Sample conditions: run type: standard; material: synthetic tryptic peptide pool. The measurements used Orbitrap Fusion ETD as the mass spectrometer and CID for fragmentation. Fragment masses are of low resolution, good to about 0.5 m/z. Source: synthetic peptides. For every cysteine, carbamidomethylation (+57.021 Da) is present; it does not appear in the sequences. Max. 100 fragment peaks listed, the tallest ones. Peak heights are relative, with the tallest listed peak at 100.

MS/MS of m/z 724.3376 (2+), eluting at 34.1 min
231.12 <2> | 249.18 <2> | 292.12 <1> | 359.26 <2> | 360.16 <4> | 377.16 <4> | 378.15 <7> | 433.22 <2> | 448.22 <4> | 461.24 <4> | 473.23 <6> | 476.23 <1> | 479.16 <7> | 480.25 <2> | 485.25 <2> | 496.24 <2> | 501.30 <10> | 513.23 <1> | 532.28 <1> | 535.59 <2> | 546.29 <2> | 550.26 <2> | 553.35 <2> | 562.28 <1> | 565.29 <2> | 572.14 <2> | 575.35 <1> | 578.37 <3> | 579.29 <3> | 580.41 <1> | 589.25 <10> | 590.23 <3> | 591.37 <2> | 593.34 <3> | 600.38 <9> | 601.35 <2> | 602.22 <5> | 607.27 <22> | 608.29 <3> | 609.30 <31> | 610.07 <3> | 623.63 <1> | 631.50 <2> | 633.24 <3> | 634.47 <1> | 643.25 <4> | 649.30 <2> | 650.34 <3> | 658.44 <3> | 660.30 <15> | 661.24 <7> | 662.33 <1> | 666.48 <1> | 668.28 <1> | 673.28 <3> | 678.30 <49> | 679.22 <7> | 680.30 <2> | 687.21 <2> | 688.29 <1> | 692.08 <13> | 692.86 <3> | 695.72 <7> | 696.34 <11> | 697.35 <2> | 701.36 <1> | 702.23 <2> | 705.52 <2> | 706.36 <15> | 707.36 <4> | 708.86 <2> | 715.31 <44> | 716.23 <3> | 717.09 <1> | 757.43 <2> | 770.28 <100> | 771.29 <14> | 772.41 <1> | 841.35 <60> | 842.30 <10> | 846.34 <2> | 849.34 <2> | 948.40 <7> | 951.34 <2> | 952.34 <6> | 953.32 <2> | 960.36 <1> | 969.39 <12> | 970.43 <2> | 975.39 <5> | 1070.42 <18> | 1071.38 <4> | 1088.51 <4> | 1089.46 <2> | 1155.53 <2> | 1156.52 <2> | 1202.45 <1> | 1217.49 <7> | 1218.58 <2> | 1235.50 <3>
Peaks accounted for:
473.23	y4
602.22	y5 +E
673.28	y6 +A
770.28	y7 +P
841.35	y8 +A
969.39	y9 +Q
1070.42	y10 +T
609.30	y11^2 +F
231.12	b2 +MV
378.15	b3 +F
479.16	b4 +T
607.27	b5 +Q
678.30	b6 +A
846.34	b8 +PA
975.39	b9 +E
1088.51	b10 +I
1235.50	b11 +M(+15.99)
952.34	y9-17
600.38	y11-18^2
461.24	b4-18
589.25	b5-18
660.30	b6-18
715.31	p-18^2
480.25	b4 M+1
608.29	b5 M+1
679.22	b6 M+1
771.29	y7 M+1
842.30	y8 M+1
953.32	y9-17 M+1
970.43	y9 M+1
1089.46	b10 M+1
Sequence: MVFTQAPAEIM(+15.99)GH
Match probability: 99%
Alternative assignments: none found
Formula: C63H98N16O19S2 | Calculated monoisotopic mass: 1446.6636 Da | Mass error: -2.0 ppm | Share of listed intensity explained: 69% | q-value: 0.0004 | Measured neutral mass: 1446.661 Da | Termini: one end was not made by the enzyme | Stretches of unproven order: M1-V2, G12-H13